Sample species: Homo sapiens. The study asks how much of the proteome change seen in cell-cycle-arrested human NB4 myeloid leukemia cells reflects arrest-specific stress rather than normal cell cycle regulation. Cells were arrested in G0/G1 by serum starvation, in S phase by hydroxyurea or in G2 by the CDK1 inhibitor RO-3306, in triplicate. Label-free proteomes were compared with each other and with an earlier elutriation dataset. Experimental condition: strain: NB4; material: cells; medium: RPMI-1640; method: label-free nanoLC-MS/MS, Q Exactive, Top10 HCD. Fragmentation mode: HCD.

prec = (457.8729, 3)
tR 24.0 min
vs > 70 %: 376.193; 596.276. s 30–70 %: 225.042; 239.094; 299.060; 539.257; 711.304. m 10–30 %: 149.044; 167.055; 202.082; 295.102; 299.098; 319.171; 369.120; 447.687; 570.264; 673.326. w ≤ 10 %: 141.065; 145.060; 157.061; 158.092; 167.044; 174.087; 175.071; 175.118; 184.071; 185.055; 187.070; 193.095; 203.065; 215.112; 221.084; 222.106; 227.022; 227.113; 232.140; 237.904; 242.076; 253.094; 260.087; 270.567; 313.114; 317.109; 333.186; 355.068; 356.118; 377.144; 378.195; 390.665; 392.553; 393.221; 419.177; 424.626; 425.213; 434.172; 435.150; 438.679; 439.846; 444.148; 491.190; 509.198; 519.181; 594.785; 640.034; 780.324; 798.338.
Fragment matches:
175.118 → y1
232.140 → y2
319.171 → y3
376.193 → y4
539.257 → y5
596.276 → y6
711.304 → y7
798.338 → y8
157.061 → b1
158.092 → y1-NH3
215.112 → y2-NH3
780.324 → y8-H2O
390.665 → y8-H2O++
419.177 → y9-H2O++
447.687 → y10-H2O++
222.106 → b3-NH3++
145.060 → int(GS)
175.071 → int(SD-CO)
184.071 → int(GGS-H2O)
185.055 → int(SD-H2O)
202.082 → int(GGS)
203.065 → int(SD)
242.076 → int(GSD-H2O)
260.087 → int(GSD)
317.109 → int(GGSD)
Proposed peptide: [Acetyl]-NFRGGSDGYGSGR, 99%
Modifications: acetylation on the N-terminus
Intensity explained: 52%
Cleavages seen: 9 of 12
Species: Homo sapiens
Neutral mass: 1370.597 Da
Residues the ladder does not order: F2-G5